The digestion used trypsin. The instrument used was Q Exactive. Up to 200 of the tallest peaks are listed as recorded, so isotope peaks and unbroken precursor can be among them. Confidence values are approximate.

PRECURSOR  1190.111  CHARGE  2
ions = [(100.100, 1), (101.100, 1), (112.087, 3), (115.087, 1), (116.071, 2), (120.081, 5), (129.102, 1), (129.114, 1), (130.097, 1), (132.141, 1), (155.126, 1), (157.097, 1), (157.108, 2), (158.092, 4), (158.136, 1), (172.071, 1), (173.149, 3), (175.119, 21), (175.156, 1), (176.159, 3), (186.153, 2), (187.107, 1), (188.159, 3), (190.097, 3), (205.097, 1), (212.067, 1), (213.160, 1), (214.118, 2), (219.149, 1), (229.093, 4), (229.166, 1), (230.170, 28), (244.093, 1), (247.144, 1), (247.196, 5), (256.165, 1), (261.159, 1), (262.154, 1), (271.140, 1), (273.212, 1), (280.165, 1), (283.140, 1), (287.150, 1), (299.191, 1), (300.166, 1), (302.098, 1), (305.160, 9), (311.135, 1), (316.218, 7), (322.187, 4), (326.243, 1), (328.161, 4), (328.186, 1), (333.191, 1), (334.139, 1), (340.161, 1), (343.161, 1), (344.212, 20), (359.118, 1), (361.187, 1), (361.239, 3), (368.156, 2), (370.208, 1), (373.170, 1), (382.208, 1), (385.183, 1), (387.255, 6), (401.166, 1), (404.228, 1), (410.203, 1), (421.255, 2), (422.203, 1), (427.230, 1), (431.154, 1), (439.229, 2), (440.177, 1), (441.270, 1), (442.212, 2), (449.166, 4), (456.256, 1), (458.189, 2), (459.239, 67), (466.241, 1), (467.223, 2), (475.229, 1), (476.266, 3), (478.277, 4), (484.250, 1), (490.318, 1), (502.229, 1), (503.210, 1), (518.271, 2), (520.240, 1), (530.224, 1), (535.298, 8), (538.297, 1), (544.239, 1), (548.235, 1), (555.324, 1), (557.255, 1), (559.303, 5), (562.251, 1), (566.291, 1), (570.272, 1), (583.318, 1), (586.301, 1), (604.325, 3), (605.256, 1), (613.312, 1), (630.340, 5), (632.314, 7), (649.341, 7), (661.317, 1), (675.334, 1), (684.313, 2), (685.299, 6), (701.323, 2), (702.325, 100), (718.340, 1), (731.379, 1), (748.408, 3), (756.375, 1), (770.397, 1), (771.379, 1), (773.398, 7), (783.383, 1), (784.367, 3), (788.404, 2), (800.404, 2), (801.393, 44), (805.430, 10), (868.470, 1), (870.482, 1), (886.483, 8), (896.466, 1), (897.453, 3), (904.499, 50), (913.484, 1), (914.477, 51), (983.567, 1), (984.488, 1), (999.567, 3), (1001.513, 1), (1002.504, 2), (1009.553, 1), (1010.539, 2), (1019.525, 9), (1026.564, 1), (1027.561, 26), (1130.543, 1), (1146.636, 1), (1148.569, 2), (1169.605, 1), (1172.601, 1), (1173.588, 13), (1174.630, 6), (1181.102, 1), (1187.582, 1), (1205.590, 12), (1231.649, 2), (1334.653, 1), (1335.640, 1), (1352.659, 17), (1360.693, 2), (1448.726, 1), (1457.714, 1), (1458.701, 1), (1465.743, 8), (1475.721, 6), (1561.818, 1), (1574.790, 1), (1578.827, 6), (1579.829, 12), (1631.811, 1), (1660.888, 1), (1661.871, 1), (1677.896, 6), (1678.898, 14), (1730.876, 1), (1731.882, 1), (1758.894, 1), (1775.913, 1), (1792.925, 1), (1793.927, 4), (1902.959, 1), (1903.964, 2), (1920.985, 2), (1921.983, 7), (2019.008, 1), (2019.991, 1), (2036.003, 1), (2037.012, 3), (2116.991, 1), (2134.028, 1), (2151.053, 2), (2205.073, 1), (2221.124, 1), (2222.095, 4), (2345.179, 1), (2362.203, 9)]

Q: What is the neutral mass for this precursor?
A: 2378.207 Da, i.e. (m/z − 1.00728) × 2.

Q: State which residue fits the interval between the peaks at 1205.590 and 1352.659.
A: Gap: 147.069 | Match: phenylalanine (F) | Residue mass: 147.068

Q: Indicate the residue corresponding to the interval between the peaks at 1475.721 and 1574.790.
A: Gap of 99.069 observed, consistent with residue mass 99.068 for valine (V).

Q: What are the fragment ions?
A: b4 at 702.325, b2 at 459.239, b6 at 914.477, y9 at 904.499, b5 at 801.393, whole tag at 230.170, b7 at 1027.561, y1 at 175.119, b1 at 344.212, y13 at 1352.659, y12 at 1205.590, y8 at 805.430, y2-17 at 305.160, y10 at 1019.525, y5 at 535.298, y14 at 1465.743, a6 at 886.483, y6-17 at 632.314, y6 at 649.341, a5 at 773.398, a1 at 316.218, y16 at 1677.896, b4-17 at 685.299, y15 at 1578.827, b8 at 1174.630, b11 at 1475.721, immonium F at 120.081, a3 at 559.303, FGED internal at 449.166, NGG internal at 229.093, y2 at 322.187, y4 at 478.277, y1-17 at 158.092, GVNG internal at 328.161, immonium R-17 at 112.087, a7 at 999.567, b6-17 at 897.453, y7 at 748.408, b5-17 at 784.367, y11 at 1148.569, y18-17 at 1903.964, y10-17 at 1002.504, y8-17 at 788.404, y5-17 at 518.271, b7-17 at 1010.539, b10 at 1360.693, y3 at 421.255, y18 at 1920.985, b4-18 at 684.313, VN internal at 214.118, b9 at 1231.649, y1-18 at 157.108, DQDV internal at 458.189, b2-17 at 442.212, y17 at 1792.925, y13-17 at 1335.640, b6-18 at 896.466, NG internal at 172.071, DQD internal at 359.118, FGE internal at 334.139, y3-17 at 404.228, GED internal at 302.098, b5-18 at 783.383, a8 at 1146.636, b11-17 at 1458.701, b12 at 1574.790, b13 at 1631.811, b7-18 at 1009.553, GVN internal at 271.140, y10-18 at 1001.513, y14-17 at 1448.726, DQ internal at 244.093, QDV internal at 343.161, DVL internal at 328.186, VG internal at 157.097, VF internal at 247.144, GEDV internal at 401.166, GGVF internal at 361.187, VG-28 internal at 129.102, VF-28 internal at 219.149, FG internal at 205.097, immonium R at 129.114, y7-17 at 731.379, y18-18 at 1902.959, y13-18 at 1334.653, b3-17 at 570.272, y12-18 at 1187.582, precursor-18(2+) at 1181.102, y19 at 2036.003, VGVN internal at 370.208, VL internal at 213.160, VGV internal at 256.165, b14 at 1730.876, b11-18 at 1457.714, VLI internal at 326.243, IF internal at 261.159, DVLI internal at 441.270

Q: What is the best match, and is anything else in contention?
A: [TMT6plex]-NDQDVLIFGEDVGVNGGVFR 0.99

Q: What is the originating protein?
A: Pyruvate dehydrogenase E1 component subunit beta (pdhB, P0A0A3), residues 20 to 39; number of other genes with the same peptide: 2.

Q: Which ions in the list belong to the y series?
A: y1, y2, y3, y4, y5, y6, y7, y8, y9, y10, y11, y12, y13, y14, y15, y16, y17, y18 and y19.